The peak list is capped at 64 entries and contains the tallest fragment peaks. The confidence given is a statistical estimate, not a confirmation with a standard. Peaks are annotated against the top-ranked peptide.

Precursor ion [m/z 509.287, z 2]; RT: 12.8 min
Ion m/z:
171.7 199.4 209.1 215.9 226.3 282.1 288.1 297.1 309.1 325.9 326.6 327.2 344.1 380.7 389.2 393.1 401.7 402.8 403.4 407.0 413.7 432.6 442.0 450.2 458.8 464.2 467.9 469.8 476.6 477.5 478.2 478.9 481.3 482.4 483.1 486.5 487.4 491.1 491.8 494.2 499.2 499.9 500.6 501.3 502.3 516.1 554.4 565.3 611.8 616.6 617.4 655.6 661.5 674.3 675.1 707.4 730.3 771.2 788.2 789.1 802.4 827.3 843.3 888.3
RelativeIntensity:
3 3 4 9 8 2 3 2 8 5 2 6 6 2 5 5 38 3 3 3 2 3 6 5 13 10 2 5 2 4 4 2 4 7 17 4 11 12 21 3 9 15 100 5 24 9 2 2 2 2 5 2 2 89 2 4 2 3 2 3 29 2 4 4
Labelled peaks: y2 = 288.1 | y3 = 389.2 | y4 = 502.3 | y5 = 617.4 | y6 = 674.3 | y7 = 802.4 | y7++ = 401.7 | y8++ = 458.8 | b2 = 215.9 | b3 = 344.1 | b5 = 516.1 | b7 = 730.3 | b8 = 843.3 | b3-NH3 = 327.2 | b5-NH3 = 499.2 | parent-H2O++ = 500.6 | y6 13C = 675.1
Interpretation: TNKGDITIR (99%)
Mods: none
Monoisotopic mass: 1016.5615 Da
Share of listed intensity explained: 61%
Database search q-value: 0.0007
Precursor neutral mass: 1016.559 Da

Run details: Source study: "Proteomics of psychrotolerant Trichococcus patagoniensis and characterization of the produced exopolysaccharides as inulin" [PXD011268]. Species of origin: Trichococcus patagoniensis. Sample conditions: strain: DSM 18806T; material: cells; treatment: growth at 30 °C; extract: French press lysate, in-gel tryptic digest; fraction: gel slice d. enzyme=trypsin. The instrument in this experiment was LTQ Orbitrap; ions were fragmented by CID. Fragment tolerance: 0.5 m/z.